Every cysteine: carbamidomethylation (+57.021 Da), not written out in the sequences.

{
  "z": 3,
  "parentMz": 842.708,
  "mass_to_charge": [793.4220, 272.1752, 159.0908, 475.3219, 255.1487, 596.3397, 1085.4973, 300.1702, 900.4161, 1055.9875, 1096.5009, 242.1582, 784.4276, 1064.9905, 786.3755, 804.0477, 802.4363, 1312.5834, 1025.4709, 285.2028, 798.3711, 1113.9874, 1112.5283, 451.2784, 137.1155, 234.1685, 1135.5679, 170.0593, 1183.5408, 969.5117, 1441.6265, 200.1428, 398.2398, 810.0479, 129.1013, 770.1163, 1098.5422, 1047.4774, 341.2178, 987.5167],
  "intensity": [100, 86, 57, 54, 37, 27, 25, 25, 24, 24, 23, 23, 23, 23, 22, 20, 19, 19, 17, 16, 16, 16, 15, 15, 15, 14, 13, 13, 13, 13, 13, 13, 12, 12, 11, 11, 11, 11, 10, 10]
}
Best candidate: unknown
Observed mass: 2525.102 Da

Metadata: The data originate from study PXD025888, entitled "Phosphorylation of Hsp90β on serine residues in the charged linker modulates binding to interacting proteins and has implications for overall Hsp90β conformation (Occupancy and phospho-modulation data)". Species of origin: Homo sapiens. Instrument = Orbitrap Fusion.